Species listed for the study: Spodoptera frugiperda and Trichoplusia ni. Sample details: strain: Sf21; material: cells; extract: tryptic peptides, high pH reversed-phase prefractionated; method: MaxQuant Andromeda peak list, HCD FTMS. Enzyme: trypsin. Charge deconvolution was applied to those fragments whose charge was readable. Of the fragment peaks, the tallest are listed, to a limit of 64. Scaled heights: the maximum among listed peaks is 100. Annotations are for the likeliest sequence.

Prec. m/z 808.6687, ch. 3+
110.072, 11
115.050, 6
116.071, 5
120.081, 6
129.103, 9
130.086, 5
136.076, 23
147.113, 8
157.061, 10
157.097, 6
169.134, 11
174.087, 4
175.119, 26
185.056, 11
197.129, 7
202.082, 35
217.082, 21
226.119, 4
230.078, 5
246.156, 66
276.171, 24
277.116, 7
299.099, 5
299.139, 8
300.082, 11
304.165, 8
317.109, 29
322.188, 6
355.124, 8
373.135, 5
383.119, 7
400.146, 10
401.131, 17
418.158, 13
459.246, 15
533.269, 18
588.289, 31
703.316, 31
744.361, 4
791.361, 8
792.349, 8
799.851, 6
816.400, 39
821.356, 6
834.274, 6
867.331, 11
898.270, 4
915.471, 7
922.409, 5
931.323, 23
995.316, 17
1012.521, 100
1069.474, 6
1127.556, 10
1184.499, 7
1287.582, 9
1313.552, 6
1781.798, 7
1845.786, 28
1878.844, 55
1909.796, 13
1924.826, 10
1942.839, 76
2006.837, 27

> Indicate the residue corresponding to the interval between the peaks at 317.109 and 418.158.
Between the peaks lies a gap of 101.049, matching threonine (T), for which the residue mass is 101.048.

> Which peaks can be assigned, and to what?
110.072: imm(H) | 120.081: imm(F) | 169.134: internal PV-CO | 174.087: a2 | 175.119: y1 | 185.056: b2-NH3 | 197.129: internal PV | 202.082: b2 | 217.082: internal DT | 230.078: internal ND | 299.099: b3-H2O | 300.082: b3-NH3 | 317.109: b3 | 322.188: y2 | 400.146: b4-H2O | 401.131: b4-NH3 | 418.158: b4 | 459.246: y3 | 588.289: y4 | 703.316: y5 | 816.400: y6 | 915.471: y7 | 1012.521: y8 | 1127.556: y9 | 1287.582: y10 | 1845.786: y16-CH4SO | 1909.796: y16 | 1942.839: y17-CH4SO | 2006.837: y17

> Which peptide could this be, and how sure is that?
- SNDTPPGSM(ox)SM(ox)C(cam)DPVIDEHFR: 98%

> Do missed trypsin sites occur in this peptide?
No, none.

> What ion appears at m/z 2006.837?
The annotation at m/z 2006.837 is y17, which stands for the last 17 residues (PPGSMSMCDPVIDEHFR), charge 1+.

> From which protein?
SFRICE_030070 (LOC118281931, A0A2H1W4X7, Spodoptera frugiperda), residues 179 to 199 (not unique: other genes encoding it, 1).